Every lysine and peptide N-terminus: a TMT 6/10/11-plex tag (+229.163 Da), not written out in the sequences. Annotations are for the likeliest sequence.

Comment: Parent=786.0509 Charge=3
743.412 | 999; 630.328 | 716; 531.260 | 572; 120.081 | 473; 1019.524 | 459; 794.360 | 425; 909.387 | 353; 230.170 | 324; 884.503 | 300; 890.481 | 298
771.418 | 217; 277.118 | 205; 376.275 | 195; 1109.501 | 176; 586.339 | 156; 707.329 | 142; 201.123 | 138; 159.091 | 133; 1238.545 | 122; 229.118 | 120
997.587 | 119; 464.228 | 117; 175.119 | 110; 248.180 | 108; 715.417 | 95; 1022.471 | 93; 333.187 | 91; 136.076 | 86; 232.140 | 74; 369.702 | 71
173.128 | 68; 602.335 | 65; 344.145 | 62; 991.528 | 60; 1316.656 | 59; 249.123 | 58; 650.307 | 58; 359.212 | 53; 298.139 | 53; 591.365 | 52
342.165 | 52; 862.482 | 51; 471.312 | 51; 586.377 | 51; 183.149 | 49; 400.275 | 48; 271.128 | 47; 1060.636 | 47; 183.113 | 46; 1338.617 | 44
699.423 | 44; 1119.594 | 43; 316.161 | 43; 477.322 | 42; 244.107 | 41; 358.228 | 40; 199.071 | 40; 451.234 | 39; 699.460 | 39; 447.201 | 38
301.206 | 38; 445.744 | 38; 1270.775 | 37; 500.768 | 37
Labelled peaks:
- y(1)+ +R, 175.119
- y(2)+ +G, 232.140
- y(3)+ +T, 333.187
- y(4)+ +M, 464.228
- y(5)+ +W, 650.307
- y(6)+ +G, 707.329
- y(7)+ +S, 794.360
- y(8)+ +D, 909.387
- y(9)+ +I, 1022.471
- y(10)+ +S, 1109.501
- y(11)+ +E, 1238.545
- b(1)+ +E, 359.212
- b(3)+ +GD, 531.260
- b(4)+ +V, 630.328
- b(5)+ +I, 743.412
- b(6)+ +F, 890.481
- b(7)+ +E, 1019.524
- y(3)-NH3+, 316.161
- y(4)-NH3+, 447.201
- b(10)-H2O+, 1316.656
- a(4)+, 602.335
- a(5)+, 715.417
- a(6)+, 862.482
- a(7)+, 991.528
- internal SI-CO, 173.128
- internal SI-H2O, 183.113
- internal SI, 201.123
- internal EV, 229.118
- internal GW, 244.107
- internal FE-CO, 249.123
- internal FE, 277.118
- imm(F), 120.081
- imm(W), 159.091
- whole tag, 230.170
Top candidate: EGDVIFEVESIDSGWMTGR
Est. probability: 99%
Modified residues: only the fixed ones
Elemental formula: C100[13C]4H159N24[15N]O35S
Explained intensity: 75%
Bond coverage: 17 of 18
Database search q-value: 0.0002
Protein: LIM and SH3 domain protein Lasp (Lasp, Q8I7C3)
Protein's organism: Drosophila melanogaster
Precursor neutral mass: 2355.131 Da
Order not shown by the fragments: G2-D3

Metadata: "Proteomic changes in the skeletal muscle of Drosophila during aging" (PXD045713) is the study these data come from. Sample species: Drosophila melanogaster. Conditions of this sample: run type: fraction series; strain: w1118; material: thorax (skeletal muscle), male; mixed conditions: age 1 week and 8 weeks; fraction: 8. The protein sample was treated with trypsin for digestion. How were the spectra acquired? On Orbitrap Fusion, using HCD.